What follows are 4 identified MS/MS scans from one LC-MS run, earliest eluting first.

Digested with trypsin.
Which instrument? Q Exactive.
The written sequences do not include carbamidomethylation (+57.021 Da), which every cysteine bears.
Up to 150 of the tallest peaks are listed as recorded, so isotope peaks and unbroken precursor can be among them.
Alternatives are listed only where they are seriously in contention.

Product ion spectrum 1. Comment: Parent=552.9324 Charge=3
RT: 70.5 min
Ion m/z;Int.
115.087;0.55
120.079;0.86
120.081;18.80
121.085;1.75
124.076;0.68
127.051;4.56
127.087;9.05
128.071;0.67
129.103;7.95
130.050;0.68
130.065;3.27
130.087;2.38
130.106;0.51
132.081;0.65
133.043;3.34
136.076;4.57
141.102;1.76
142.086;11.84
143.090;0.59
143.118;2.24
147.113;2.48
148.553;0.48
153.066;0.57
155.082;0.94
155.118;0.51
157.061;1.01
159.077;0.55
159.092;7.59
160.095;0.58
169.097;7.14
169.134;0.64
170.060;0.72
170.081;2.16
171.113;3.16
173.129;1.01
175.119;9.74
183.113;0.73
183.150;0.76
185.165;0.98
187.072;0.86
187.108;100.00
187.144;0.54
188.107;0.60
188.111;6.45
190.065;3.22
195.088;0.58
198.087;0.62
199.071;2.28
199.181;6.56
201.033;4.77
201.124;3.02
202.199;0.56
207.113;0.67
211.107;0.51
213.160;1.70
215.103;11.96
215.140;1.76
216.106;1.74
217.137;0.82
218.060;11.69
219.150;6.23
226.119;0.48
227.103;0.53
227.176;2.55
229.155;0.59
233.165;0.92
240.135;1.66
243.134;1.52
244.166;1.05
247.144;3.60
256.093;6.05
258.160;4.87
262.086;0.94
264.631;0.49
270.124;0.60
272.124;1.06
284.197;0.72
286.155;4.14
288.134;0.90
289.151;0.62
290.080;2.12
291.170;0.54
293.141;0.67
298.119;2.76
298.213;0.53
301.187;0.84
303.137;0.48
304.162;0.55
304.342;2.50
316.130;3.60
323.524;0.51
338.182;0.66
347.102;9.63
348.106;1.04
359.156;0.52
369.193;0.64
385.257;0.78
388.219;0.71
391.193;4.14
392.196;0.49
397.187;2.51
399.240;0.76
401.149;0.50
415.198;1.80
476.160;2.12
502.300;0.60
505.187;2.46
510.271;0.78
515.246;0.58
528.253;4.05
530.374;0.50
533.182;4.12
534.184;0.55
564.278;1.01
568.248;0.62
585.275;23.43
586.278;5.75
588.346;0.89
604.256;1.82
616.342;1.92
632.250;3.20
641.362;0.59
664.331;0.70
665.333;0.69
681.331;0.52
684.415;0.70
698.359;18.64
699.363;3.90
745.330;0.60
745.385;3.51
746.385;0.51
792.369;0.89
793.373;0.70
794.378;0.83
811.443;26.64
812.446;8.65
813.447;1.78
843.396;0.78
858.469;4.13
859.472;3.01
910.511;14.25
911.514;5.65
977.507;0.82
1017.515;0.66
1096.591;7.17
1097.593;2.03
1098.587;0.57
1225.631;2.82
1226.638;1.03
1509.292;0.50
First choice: DVGCEWVILGHSER
How sure: 0.99
Identified fragments:
133.043: Imm-C(cam)
143.118: int(LG-28)
159.092: Imm-W
160.095: Imm-W isotope
171.113: int(LG)
175.119: y1
185.165: int(VI-28)
187.108: a2
188.111: a2 isotope
190.065: int(GC-28)
195.088: int(GH)
199.181: int(IL-28)
213.160: int(VI)
215.103: b2
216.106: b2 isotope
218.060: int(GC)
227.176: int(IL)
258.160: int(WV-28)
262.086: int(CE-28)
264.631: y4(2+)
272.124: b3
284.197: int(ILG)
286.155: int(WV)
288.134: int(EW-28)
290.080: int(CE)
293.141: y5(2+)
298.119: int(EW-18)
304.162: y2
316.130: int(EW)
347.102: int(GCE)
348.106: int(GCE) isotope
391.193: y3
392.196: y3 isotope
397.187: int(EWV-18)
399.240: int(WVI)
415.198: int(EWV)
476.160: int(CEW)
528.253: y4
533.182: int(GCEW)
534.184: int(GCEW) isotope
568.248: y5-17
585.275: y5
586.278: y5 isotope
681.331: y6-17
698.359: y6
699.363: y6 isotope
811.443: y7
812.446: y7 isotope
813.447: y7 2nd isotope
910.511: y8
911.514: y8 isotope
1096.591: y9
1097.593: y9 isotope
1098.587: y9 2nd isotope
1225.631: y10
1226.638: y10 isotope

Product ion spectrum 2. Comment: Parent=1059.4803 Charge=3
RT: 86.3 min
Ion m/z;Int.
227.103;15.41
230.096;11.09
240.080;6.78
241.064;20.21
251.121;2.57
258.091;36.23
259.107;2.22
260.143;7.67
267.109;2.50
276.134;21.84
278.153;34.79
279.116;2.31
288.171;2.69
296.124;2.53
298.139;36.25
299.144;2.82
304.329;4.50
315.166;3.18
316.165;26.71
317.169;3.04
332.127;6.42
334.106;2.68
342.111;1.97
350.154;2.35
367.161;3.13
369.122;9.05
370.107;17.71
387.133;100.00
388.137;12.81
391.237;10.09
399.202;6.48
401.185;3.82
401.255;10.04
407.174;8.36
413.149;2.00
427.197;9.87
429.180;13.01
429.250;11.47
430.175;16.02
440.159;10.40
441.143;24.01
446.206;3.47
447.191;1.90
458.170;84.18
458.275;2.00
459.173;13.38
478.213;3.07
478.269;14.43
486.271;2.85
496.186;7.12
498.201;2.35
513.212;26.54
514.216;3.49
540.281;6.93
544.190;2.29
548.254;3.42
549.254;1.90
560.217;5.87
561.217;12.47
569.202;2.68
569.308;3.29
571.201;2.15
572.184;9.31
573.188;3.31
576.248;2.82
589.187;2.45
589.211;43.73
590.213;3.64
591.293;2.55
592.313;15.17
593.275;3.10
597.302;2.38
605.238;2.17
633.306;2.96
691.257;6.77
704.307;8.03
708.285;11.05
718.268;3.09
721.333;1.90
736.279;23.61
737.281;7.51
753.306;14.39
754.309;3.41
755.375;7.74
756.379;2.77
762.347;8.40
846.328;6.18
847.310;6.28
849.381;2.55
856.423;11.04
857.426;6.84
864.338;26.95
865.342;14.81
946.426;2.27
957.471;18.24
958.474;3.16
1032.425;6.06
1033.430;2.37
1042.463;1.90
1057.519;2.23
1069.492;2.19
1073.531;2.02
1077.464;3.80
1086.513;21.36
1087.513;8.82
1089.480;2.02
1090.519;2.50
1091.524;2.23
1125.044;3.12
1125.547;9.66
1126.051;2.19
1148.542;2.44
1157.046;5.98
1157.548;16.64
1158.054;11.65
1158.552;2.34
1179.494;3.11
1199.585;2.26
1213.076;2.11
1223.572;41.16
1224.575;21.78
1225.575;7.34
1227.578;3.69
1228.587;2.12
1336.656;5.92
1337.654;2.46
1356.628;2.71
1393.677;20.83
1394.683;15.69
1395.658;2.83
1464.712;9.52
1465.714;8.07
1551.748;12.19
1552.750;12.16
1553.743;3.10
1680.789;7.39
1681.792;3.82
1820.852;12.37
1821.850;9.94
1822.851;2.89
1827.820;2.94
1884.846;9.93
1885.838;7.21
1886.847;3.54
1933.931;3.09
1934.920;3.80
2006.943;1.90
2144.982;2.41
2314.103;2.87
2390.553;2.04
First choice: CPEAMFQPAFLGM[Oxidation]ESAGIHETTYNSIMK
How sure: 0.99
Identified fragments:
227.103: int(PE)
230.096: a2
240.080: b2-18
251.121: int(MF-28)
258.091: b2
260.143: y2-18
267.109: int(HE)
276.134: int(FQ)
278.153: y2
279.116: int(MF)
298.139: int(PEA)
299.144: int(PEA) isotope
315.166: int(NSI)
316.165: int(PAF)
317.169: int(PAF) isotope
332.127: int(EAM)
334.106: int(GM[Oxidation]E)
350.154: int(AMF)
369.122: b3-18
387.133: b3
388.137: b3 isotope
391.237: y3
407.174: int(MFQ)
429.180: int(PEAM)
429.250: int(PAFL)
430.175: a4
440.159: b4-18
446.206: int(NSIM)
447.191: int(LGM[Oxidation]E)
458.170: b4
459.173: b4 isotope
478.213: int(AMFQ)
478.269: y4
486.271: int(PAFLG)
561.217: a5
571.201: b5-18
576.248: int(PEAMF)
589.211: b5
590.213: b5 isotope
592.313: y5
633.306: int(PAFLGM[Oxidation])
704.307: int(PEAMFQ)
708.285: a6
718.268: b6-18
736.279: b6
737.281: b6 isotope
755.375: y6
756.379: y6 isotope
846.328: b7-18
847.310: b7-17
856.423: y7
857.426: y7 isotope
864.338: b7
865.342: b7 isotope
957.471: y8
958.474: y8 isotope
1032.425: b9
1033.430: b9 isotope
1069.492: y9-17
1086.513: y9
1087.513: y9 isotope
1125.044: y21-64(2+)
1148.542: y21-17(2+)
1157.046: y21(2+)
1179.494: b10
1223.572: y10
1224.575: y10 isotope
1225.575: y10 2nd isotope
1336.656: y11
1337.654: y11 isotope
1393.677: y12
1394.683: y12 isotope
1395.658: y25(2+)
1464.712: y13
1465.714: y13 isotope
1551.748: y14
1552.750: y14 isotope
1553.743: y14 2nd isotope
1680.789: y15
1681.792: y15 isotope
1820.852: y17-64
1821.850: y17-64 isotope
1822.851: y17-64 2nd isotope
1827.820: y16
1884.846: y17
1885.838: y17 isotope
1886.847: y17 2nd isotope
1933.931: y18-64
1934.920: y18-64 isotope
2144.982: y19

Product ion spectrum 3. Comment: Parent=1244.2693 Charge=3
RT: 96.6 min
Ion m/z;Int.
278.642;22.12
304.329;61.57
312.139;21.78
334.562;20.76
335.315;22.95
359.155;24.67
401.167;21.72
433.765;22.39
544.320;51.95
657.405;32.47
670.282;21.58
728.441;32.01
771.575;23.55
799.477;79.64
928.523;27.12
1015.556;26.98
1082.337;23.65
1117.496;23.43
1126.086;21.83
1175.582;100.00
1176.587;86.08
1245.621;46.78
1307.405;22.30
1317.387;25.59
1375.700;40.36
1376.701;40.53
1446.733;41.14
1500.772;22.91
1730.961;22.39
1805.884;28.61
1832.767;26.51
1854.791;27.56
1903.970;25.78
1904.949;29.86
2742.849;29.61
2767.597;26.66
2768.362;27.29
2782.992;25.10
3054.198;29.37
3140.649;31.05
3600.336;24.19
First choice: LGDDVDLEQIAAETHGYVGSDVASLCSEAALQQIR
How sure: 0.90
Identified fragments:
359.155: int(VGSD)
401.167: b4
544.320: y4
657.405: y5
728.441: y6
799.477: y7
928.523: y8
1015.556: y9
1175.582: y10
1176.587: y10 isotope
1375.700: y12
1376.701: y12 isotope
1446.733: y13
1903.970: y18

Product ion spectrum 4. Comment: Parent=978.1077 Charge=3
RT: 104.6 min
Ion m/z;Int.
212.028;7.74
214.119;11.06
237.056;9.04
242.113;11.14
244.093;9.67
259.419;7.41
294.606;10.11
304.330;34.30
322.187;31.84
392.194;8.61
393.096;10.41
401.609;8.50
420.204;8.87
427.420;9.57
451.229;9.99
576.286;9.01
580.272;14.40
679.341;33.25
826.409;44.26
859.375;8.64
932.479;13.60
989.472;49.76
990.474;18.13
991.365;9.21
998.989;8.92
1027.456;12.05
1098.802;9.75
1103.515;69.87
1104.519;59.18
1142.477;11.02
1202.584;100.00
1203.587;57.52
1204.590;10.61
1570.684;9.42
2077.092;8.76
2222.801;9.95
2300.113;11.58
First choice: STAGDTHLGGEDFDNNVVNYFVEEFR
How sure: 0.90
Identified fragments:
214.119: int(NV)
242.113: b3-18
244.093: int(AGD)
322.187: y2
451.229: y3
580.272: y4
679.341: y5
826.409: y6
989.472: y7
990.474: y7 isotope
1103.515: y8
1104.519: y8 isotope
1202.584: y9
1203.587: y9 isotope
1204.590: y9 2nd isotope